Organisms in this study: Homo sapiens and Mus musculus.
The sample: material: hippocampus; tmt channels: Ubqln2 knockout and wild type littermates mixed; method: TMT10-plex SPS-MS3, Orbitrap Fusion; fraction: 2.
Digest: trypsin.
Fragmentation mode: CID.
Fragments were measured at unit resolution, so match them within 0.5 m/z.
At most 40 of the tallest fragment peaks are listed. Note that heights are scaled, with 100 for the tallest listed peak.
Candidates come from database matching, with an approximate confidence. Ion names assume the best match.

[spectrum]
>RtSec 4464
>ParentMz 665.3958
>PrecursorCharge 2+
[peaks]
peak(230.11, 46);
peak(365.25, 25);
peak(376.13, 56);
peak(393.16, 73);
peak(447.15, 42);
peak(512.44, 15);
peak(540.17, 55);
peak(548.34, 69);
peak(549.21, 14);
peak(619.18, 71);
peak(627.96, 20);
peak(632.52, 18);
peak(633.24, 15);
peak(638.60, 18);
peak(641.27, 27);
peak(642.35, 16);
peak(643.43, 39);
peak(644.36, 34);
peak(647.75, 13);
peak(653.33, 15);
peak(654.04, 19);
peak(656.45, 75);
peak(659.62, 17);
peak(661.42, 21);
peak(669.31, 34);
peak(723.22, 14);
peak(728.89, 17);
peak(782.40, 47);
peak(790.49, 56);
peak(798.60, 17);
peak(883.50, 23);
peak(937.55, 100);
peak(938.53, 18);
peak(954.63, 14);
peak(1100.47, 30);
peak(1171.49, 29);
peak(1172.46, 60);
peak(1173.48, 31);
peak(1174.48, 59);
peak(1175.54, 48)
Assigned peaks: 365.25 is a1 | 376.13 is y1 | 393.16 is b1 | 447.15 is y2 | 540.17 is b2 | 548.34 is y3 | 549.21 is y3+i | 641.27 is a3 | 656.45 is p-H2O²⁺ | 661.42 is y4 | 669.31 is b3 | 782.40 is b4 | 790.49 is y5 | 883.50 is b5 | 937.55 is y6 | 938.53 is y6+i | 954.63 is b6
Shortlist:
  [TMT6plex]-YFEITAK[TMT6plex] - secure
Elemental formula: C58[13C]8H102N10[15N]2O16
Monoisotopic mass: 1328.7746 Da
Precursor error: +1.9 ppm
Matched intensity: 53%
Bonds covered: 6 of 6
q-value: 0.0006
Order not fixed by the main ion series: none